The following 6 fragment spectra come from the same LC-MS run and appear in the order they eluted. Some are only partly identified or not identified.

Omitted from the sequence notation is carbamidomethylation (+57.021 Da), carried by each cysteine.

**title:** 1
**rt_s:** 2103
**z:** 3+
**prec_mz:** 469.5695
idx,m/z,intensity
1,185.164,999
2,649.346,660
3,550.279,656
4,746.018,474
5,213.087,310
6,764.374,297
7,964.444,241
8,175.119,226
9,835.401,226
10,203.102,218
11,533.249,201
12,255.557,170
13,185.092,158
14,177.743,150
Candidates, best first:
  VLETEADVSCKR: very high
Formula: C57H99N17O22S
Measured neutral mass: 1405.687 Da
Order taken from the database: V1-E3, S9-K11
Identified fragments: 185.164 -> a(2); 649.346 -> y(5); 550.279 -> y(4); 764.374 -> y(6); 964.444 -> y(8); 175.119 -> y(1); 835.401 -> y(7); 533.249 -> y(9)^2+

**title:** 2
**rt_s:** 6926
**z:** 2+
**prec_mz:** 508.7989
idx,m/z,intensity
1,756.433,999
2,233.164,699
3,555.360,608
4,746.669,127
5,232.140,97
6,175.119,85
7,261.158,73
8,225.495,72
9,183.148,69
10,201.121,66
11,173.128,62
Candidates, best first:
  IFPIRENK: moderate
Measured neutral mass: 1015.583 Da
Identified fragments: 756.433 -> b(6); 233.164 -> a(2); 261.158 -> b(2)

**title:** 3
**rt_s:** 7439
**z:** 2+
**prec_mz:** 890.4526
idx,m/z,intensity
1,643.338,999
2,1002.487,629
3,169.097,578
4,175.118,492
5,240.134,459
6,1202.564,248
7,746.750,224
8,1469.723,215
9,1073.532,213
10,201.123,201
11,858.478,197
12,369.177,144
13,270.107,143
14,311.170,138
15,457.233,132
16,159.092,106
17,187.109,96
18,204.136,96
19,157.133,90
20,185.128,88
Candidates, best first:
  AAPAPAVEAPFDPELER: high
Formula: C80H122N20O26
Measured neutral mass: 1778.891 Da
Order taken from the database: A1-P3, P5-V7, P10-D12, P13-E16
Identified fragments: 643.338 -> y(5); 1002.487 -> y(8); 169.097 -> int. AP; 175.118 -> y(1); 240.134 -> b(3); 1202.564 -> y(10); 1469.723 -> y(13); 1073.532 -> y(9); 311.170 -> b(4)

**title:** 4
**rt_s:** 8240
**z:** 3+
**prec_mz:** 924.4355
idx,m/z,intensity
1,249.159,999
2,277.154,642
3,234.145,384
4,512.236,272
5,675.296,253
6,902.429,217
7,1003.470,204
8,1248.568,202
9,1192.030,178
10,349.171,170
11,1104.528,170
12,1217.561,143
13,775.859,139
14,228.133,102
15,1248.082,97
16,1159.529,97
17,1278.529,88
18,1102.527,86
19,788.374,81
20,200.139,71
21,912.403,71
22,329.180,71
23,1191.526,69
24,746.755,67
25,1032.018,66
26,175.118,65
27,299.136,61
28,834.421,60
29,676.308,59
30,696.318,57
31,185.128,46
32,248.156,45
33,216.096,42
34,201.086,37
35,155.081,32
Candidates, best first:
  IYIDM(+15.99)NNRPEEYLTTNIYYDSK: very high
Formula: C123H183N29O42S
Measured neutral mass: 2770.285 Da
Order taken from the database: I1-Y2, D4-E11, Y12-L13, S21-K22
Identified fragments: 249.159 -> a(2); 277.154 -> b(2); 234.145 -> y(2); 512.236 -> y(4); 675.296 -> y(5); 902.429 -> y(7); 1003.470 -> y(8); 1192.030 -> y(19)^2+ isotope; 349.171 -> y(3); 1104.528 -> y(9); 228.133 -> int. NI; 1248.082 -> y(20)^2+; 1159.529 -> y(19)-64^2+; 788.374 -> y(6); 200.139 -> int. NI-28; 329.180 -> int. TNI; 1191.526 -> y(19)^2+; 696.318 -> b(11)^2+; 216.096 -> int. TN

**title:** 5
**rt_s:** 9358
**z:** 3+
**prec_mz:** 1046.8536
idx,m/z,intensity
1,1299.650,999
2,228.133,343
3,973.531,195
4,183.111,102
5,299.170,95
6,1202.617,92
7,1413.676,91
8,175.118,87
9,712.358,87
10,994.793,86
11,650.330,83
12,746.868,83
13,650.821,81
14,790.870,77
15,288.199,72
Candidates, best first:
  GAVAFDQEGKDHPVQLFPGGDSELVQELR: high
Formula: C138H212N38O46
Measured neutral mass: 3137.539 Da
Order taken from the database: G1-V3, F5-F17, P18-D21, S22-E27
Identified fragments: 1299.650 -> y(12); 228.133 -> b(3); 973.531 -> y(8); 299.170 -> b(4); 175.118 -> y(1); 650.330 -> y(12)^2+; 288.199 -> y(2)

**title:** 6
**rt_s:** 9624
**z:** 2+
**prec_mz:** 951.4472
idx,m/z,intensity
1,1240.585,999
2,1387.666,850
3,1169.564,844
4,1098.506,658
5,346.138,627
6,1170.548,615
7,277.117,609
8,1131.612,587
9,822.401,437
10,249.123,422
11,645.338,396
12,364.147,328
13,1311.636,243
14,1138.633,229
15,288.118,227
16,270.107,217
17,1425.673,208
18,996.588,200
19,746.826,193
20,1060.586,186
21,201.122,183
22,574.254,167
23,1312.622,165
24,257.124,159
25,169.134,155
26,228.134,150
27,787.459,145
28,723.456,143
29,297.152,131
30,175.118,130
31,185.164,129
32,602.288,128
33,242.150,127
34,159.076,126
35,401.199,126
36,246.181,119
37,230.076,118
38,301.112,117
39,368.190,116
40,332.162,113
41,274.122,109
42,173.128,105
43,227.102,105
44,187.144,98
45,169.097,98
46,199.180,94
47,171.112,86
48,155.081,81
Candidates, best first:
  FESLNAAAFESCLDTVK: very high
Formula: C83H128N20O29S
Measured neutral mass: 1900.880 Da
Order taken from the database: F1-E2, F9-E10, S11-T15, V16-K17
Identified fragments: 1240.585 -> y(11); 1169.564 -> y(10); 1098.506 -> y(9); 346.138 -> b(3)-18; 277.117 -> b(2); 822.401 -> y(7); 249.123 -> a(2); 364.147 -> b(3); 1311.636 -> y(12); 1425.673 -> y(13); 201.122 -> int. SL; 574.254 -> b(5)-17; 257.124 -> int. NAA; 228.134 -> int. LN; 246.181 -> y(2); 274.122 -> int. CL; 173.128 -> int. SL-28

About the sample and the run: The digest was prepared with trypsin. Spectra from Orbitrap Fusion.